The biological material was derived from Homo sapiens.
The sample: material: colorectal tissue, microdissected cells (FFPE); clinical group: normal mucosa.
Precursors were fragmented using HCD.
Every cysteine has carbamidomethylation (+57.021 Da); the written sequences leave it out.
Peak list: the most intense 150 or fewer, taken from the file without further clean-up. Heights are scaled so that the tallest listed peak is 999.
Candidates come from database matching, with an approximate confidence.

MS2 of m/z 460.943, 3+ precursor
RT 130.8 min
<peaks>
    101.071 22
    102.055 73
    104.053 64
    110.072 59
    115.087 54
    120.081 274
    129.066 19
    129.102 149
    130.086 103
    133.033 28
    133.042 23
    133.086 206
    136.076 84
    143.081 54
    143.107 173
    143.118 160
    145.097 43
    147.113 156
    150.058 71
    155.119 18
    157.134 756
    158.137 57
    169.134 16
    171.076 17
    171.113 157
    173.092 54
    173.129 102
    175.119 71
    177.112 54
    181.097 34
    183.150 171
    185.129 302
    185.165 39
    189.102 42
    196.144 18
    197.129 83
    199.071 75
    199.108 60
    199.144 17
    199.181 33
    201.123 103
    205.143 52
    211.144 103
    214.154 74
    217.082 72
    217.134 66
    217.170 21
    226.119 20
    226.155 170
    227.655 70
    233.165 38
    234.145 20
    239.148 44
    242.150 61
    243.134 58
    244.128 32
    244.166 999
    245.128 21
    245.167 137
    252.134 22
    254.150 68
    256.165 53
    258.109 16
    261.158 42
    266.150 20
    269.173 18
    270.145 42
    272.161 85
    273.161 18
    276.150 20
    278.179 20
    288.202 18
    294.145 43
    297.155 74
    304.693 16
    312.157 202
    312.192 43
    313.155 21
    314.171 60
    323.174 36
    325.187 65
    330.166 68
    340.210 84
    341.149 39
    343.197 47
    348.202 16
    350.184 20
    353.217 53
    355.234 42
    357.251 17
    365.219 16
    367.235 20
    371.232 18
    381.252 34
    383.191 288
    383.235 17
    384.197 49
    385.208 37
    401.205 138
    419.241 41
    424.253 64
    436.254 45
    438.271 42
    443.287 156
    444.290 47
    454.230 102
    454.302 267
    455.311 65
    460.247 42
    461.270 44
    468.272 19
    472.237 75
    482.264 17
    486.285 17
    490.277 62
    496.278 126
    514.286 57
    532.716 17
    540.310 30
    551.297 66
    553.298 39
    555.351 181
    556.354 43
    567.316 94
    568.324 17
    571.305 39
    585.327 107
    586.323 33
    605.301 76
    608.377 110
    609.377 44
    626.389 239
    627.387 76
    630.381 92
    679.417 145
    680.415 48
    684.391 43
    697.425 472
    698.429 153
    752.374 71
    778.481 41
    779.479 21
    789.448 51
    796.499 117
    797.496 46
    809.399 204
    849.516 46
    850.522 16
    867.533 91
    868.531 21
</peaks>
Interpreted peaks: 147.11 [y1] | 244.17 [y2] | 357.25 [y3] | 454.30 [y4] | 227.66 [y4²⁺] | 555.35 [y5] | 278.18 [y5²⁺] | 626.39 [y6] | 697.43 [y7] | 796.50 [y8] | 867.53 [y9] | 185.13 [b2] | 314.17 [b3] | 401.21 [b4] | 514.29 [b5] | 585.33 [b6] | 684.39 [b7] | 129.10 [y1-H2O] | 130.09 [y1-NH3] | 226.16 [y2-H2O] | 269.17 [y5-H2O²⁺] | 608.38 [y6-H2O] | 304.69 [y6-H2O²⁺] | 679.42 [y7-H2O] | 340.21 [y7-H2O²⁺] | 778.48 [y8-H2O] | 849.52 [y9-H2O] | 383.19 [b4-H2O] | 496.28 [b5-H2O] | 567.32 [b6-H2O] | 157.13 [a2] | 115.09 [int. AA-CO] | 143.08 [int. AA] | 143.12 [int. AV-CO] | 145.10 [int. AT-CO] | 171.11 [int. AV] | 173.09 [int. AT] | 173.13 [int. SI-CO] | 181.10 [int. TP-H2O] | 183.15 [int. PI-CO] | 199.07 [int. ES-H2O] | 199.11 [int. TP] | 201.12 [int. SI] | 211.14 [int. PI] | 217.08 [int. ES] | 226.12 [int. AAT-H2O] | 242.15 [int. AVA] | 243.13 [int. IE] | 244.13 [int. AAT] | 252.13 [int. ATP-H2O] | 254.15 [int. SIA-H2O] | 270.15 [int. ATP] | 272.16 [int. SIA] | 312.16 [int. IES-H2O] | 312.19 [int. TPI] | 330.17 [int. IES] | 343.20 [int. VAAT] | 355.23 [int. IAVA] | 371.23 [int. SIAV] | 102.06 [Imm-E] | 158.14 [a2+i] | 245.17 [y2+i] | 273.16 [int. SIA+i] | 384.20 [b4-H2O+i] | 556.35 [y5+i] | 568.32 [b6-H2O+i] | 609.38 [y6-H2O+i] | 627.39 [y6+i] | 680.42 [y7-H2O+i] | 698.43 [y7+i] | 779.48 [y8-H2O+i] | 797.50 [y8+i] | 850.52 [y9-H2O+i] | 868.53 [y9+i]
Best hit: AIESIAVAATPIPK (99%)
Monoisotopic mass: 1379.8024 Da
Explained intensity: 68%
Backbone bonds with an ion: 12 of 13
From protein: Dipeptidyl peptidase 1 (CTSC, P53634)
Position in protein: 449-462
Species: Homo sapiens
Precursor neutral mass: 1379.807 Da
Residues whose order the peaks leave open: A1-I2